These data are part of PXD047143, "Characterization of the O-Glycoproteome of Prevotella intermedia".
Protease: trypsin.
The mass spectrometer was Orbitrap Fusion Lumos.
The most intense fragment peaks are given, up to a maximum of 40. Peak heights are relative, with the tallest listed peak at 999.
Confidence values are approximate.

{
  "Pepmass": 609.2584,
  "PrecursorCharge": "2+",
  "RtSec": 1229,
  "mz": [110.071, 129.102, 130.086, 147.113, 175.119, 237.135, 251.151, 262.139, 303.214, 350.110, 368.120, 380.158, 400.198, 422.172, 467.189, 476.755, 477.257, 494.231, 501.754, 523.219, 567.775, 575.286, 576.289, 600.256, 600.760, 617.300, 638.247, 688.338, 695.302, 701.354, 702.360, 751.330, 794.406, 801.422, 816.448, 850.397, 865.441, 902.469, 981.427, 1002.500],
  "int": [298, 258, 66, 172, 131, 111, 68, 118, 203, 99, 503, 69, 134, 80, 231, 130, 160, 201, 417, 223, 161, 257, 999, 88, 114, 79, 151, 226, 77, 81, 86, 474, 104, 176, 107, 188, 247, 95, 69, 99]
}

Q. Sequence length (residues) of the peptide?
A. 10 amino acid residues.

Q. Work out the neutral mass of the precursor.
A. By the relation M = (m/z − 1.00728) × 2, M is 1216.502 Da.

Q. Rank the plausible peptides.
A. DDHVIDTC(+57.02)DK (0.99)

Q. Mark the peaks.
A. 147.113: y1 | 262.139: y2 | 422.172: y3 | 523.219: y4 | 638.247: y5 | 751.330: y6 | 850.397: y7 | 494.231: y8++ | 368.120: b3 | 467.189: b4 | 695.302: b6 | 129.102: y1-H2O | 130.086: y1-NH3 | 350.110: b3-H2O | 600.256: parent-H2O++ | 110.071: H immonium | 600.760: parent-H2O++ isotope

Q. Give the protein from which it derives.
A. 5-aminoimidazole-4-carboxamide ribonucleotide formyltransferase (CTM46_08745, A0A2D3LLP7), residues 388 to 397; the same sequence is also encoded elsewhere (other genes: 12).

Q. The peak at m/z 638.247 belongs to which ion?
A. The signal at m/z 638.247 is annotated y5: the last 5 residues (DTCDK), charge 1+.

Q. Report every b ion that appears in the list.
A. b3, b4 and b6.

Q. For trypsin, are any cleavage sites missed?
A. It has none.